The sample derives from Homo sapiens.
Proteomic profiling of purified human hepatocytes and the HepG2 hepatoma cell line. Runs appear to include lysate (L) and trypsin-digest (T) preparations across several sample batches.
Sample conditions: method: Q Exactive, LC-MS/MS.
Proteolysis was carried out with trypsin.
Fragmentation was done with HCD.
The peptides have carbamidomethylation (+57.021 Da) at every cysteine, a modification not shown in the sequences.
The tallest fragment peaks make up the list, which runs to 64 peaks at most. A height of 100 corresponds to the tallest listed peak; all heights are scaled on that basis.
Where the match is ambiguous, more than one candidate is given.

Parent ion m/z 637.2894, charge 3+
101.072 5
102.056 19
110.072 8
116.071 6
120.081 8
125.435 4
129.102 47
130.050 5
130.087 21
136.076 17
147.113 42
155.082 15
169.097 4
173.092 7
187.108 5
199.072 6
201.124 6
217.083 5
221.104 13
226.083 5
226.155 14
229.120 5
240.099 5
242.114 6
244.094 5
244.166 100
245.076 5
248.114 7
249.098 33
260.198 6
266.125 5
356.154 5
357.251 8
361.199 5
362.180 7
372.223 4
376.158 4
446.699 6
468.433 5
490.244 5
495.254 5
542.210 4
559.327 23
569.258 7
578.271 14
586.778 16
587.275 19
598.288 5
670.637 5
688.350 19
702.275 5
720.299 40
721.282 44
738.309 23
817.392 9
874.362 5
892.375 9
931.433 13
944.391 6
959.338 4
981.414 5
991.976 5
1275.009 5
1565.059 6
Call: QHLEN[Deamidated]DPGSNEDTDIPK [0.99]
Calculated mass: 1908.8337 Da; Error: +6.6 ppm; Backbone bonds with an ion: 9 of 16; Source protein: Thioredoxin-like protein 1 (TXNL1, O43396); Protein's organism: Homo sapiens; Observed mass: 1908.846 Da; Residues whose order the peaks leave open: Q1-H2, L3-D6, P7-G8, D12-D14
Peak annotations: 101.072 is a1+, 102.056 is immonium E, 110.072 is immonium H, 129.102 is y1-H2O+, 130.087 is y1-NH3+, 147.113 is y1+, 155.082 is int. PG, 199.072 is int. DT-H2O, 201.124 is int. DI-CO, 217.083 is int. DT, 226.083 is int. NE-H2O, 226.155 is y2-H2O+, 229.120 is int. DI, 242.114 is int. PGS, 244.094 is int. NE, 244.166 is y2+, 245.076 is int. EN[Deamidated], 248.114 is b2-H2O+, 249.098 is b2-NH3+, 266.125 is b2+, 356.154 is int. PGSN, 357.251 is y3+, 361.199 is b3-H2O+, 362.180 is b3-NH3+, 446.699 is b8++, 490.244 is b4-H2O+, 578.271 is y11-NH3++, 586.778 is y11++, 587.275 is y11++ iso1, 688.350 is y6+, 720.299 is b6-H2O+, 721.282 is b6-NH3+, 738.309 is b6+, 817.392 is y7+, 874.362 is b8-H2O+, 892.375 is b8+, 931.433 is y8+